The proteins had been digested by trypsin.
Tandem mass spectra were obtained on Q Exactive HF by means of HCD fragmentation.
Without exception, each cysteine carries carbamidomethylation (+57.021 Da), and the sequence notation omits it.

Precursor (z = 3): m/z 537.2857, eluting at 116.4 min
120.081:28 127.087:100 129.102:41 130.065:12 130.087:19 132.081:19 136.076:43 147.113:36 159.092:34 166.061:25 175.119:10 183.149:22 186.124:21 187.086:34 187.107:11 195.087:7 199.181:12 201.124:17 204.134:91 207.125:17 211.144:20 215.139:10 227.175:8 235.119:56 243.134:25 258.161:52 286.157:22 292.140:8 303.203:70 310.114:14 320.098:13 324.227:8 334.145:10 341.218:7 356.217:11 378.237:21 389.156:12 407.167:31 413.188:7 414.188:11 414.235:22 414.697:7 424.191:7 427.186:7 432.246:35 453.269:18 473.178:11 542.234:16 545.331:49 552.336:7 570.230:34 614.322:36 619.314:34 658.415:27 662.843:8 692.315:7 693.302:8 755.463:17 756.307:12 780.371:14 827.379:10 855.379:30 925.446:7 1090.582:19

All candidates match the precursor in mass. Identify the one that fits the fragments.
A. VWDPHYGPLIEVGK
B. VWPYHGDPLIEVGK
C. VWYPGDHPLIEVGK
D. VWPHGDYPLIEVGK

Pick D, VWPHGDYPLIEVGK. Matched b and y ions: 11 for A, 12 for B, 11 for C and 14 for D.

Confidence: almost certain, 99%
Explained peaks:
147.113: y1
204.134: y2
303.203: y3
432.246: y4
545.331: y5
658.415: y6
755.463: y7
378.237: y7(2+)
1090.582: y10
614.322: y11(2+)
662.843: y12(2+)
286.157: b2
692.315: b6
855.379: b7
129.102: y1-H2O
130.087: y1-NH3
186.124: y2-H2O
187.107: y2-NH3
414.235: y4-H2O
258.161: a2
827.379: a7
183.149: int(PL-CO)
195.087: int(HG)
199.181: int(LI-CO)
207.125: int(PH-CO)
211.144: int(PL)
215.139: int(IE-CO)
227.175: int(LI)
235.119: int(PH)
243.134: int(IE)
292.140: int(PHG)
310.114: int(HGD)
324.227: int(PLI)
356.217: int(LIE)
407.167: int(PHGD)
453.269: int(PLIE)
473.178: int(HGDY)
552.336: int(PLIEV)
570.230: int(PHGDY)
136.076: Y immonium
159.092: W immonium